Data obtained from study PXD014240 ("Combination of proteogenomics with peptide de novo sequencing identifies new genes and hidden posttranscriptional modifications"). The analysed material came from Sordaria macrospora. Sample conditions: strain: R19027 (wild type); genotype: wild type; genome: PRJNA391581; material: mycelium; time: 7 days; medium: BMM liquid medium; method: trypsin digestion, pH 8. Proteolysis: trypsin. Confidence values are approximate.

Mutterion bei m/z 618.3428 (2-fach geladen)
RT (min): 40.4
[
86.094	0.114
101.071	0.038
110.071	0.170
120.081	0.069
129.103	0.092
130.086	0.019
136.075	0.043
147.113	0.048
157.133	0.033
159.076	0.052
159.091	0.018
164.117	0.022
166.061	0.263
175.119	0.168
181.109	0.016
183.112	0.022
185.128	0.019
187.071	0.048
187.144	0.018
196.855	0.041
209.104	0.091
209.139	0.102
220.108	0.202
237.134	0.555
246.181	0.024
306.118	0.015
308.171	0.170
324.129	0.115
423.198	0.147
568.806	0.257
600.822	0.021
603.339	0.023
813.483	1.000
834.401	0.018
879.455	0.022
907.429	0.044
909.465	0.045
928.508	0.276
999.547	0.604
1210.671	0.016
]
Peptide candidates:
* VHADPISIIDR - 99%
Molecular formula: C54H90N16O17
Calculated monoisotopic mass: 1234.6670 Da
Precursor error: +3.3 ppm
Bond coverage: 6 of 10
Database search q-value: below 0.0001
Protein match: Sec39 domain-containing protein (SMACR_04042, A0A8S8ZZ44)
Residues: 623-633
Species: Sordaria macrospora
Observed mass: 1234.671 Da
Order not fixed by the main ion series: P5-I6, S7-D10
Marked peaks: 175.119: y1 +R | 603.339: y5 | 813.483: y7 +PI | 928.508: y8 +D | 999.547: y9 +A | 568.806: y10^2+ +H | 237.134: b2 +VH | 308.171: b3 +A | 423.198: b4 +D | 209.139: a2 | 159.076: internal AD-CO | 181.109: internal HA-CO | 187.071: internal AD | 209.104: internal HA | 324.129: internal HAD | 86.094: imm. L/I | 110.071: imm. H